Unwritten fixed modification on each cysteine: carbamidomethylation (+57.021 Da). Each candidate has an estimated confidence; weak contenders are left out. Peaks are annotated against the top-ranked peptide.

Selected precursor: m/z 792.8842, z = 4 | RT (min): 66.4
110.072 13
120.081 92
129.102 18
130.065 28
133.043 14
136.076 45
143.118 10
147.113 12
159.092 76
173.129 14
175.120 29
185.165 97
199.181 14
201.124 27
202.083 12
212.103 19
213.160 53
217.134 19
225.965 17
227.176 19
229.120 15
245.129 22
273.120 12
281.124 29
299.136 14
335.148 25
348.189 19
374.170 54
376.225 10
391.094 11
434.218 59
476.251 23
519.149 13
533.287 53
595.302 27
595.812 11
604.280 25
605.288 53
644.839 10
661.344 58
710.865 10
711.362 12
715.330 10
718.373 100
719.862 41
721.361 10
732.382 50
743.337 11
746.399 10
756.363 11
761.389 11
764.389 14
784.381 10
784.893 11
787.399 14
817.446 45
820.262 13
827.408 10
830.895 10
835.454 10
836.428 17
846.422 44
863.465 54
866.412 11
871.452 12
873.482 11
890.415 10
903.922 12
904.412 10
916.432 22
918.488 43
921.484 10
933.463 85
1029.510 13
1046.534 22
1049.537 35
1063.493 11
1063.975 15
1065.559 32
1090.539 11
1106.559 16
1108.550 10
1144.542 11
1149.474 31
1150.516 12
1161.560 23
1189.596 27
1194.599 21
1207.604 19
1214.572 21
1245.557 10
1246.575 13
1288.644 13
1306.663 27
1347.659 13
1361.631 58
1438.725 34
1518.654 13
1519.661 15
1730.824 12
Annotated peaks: 147.113 [y(1)] | 348.189 [y(4)] | 476.251 [y(5)] | 605.288 [y(6)] | 718.373 [y(7)] | 817.446 [y(8)] | 918.488 [y(9)] | 1065.559 [y(10)] | 533.287 [y(10) 2+] | 1194.599 [y(11)] | 1438.725 [y(13)] | 719.862 [y(13) 2+] | 213.160 [b(2)] | 376.225 [b(3)] | 1214.572 [b(11)] | 1361.631 [b(12)] | 1730.824 [b(16)] | 129.102 [y(1)-H2O] | 710.865 [y(13)-H2O 2+] | 711.362 [y(13)-NH3 2+] | 185.165 [a(2)] | 202.083 [internal GGS] | 273.120 [internal NSA] | 281.124 [internal PNS-H2O] | 299.136 [internal PNS] | 374.170 [internal EFP] | 721.361 [internal PFEFTV] | 110.072 [imm H] | 120.081 [imm F] | 136.076 [imm Y]
Ranking: {"VIYATAVDHDEFPNSAPFEFTVIEQGGSK": "secure"}
PTMs: none | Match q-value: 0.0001 | Precursor neutral mass: 3167.508 Da | Residues whose order the peaks leave open: V1-I2, A4-E11, P13-A16, P17-F18, G26-S28

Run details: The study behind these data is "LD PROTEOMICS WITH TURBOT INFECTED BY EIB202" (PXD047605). The biological material was derived from Scophthalmus maximus. Sample details: material: liver lipid droplets; time: 48 hours post-injection; treatment: PBS injection (control). The protease here was trypsin. The instrument in this experiment was Q Exactive HF; ions were fragmented by HCD.